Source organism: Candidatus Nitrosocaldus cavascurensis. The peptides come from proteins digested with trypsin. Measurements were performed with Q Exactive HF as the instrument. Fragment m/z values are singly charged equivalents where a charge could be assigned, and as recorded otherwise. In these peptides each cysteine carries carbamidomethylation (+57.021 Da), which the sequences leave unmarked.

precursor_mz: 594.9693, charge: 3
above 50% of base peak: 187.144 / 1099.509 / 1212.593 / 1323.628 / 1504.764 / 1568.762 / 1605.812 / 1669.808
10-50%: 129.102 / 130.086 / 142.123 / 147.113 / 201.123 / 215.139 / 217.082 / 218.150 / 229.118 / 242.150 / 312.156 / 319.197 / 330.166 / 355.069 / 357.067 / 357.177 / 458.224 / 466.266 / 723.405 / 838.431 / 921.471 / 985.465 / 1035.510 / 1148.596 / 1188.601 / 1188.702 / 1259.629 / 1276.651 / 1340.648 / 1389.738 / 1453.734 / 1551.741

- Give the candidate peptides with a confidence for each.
  ITDLQLNM[+15.9949]DKEFTAK
Est. probability: 0.99

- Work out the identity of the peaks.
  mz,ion
1669.81,y14
1568.76,y13
1212.59,y10
187.14,a2
1099.51,y9
1323.63,y11-NH3
1605.81,y14-CH4SO
1504.76,y13-CH4SO
1453.73,y12
1148.60,y10-CH4SO
215.14,b2
1340.65,y11
330.17,b3
1035.51,y9-CH4SO
201.12,y2-NH3
147.11,y1
218.15,y2
319.20,y3
129.10,y1-H2O
1389.74,y12-CH4SO
466.27,y4
1188.60,b10
723.41,y6
357.18,internal-DLQ
312.16,b3-H2O
242.15,internal-LQ
838.43,y7
1276.65,y11-CH4SO
1551.74,y13-NH3
229.12,internal-DL
217.08,internal-TD
130.09,y1-NH3
985.47,y8
921.47,y8-CH4SO
458.22,internal-TDLQ

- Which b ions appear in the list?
  b2, b3 and b10.

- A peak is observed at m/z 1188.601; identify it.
  The signal at m/z 1188.601 is annotated b10: the first 10 residues (ITDLQLNMDK), charge 1+.

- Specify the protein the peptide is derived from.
  YNCE-like beta-propeller domain-containing protein (NCAV_0415, A0A2K5APS5), residues 211 to 225.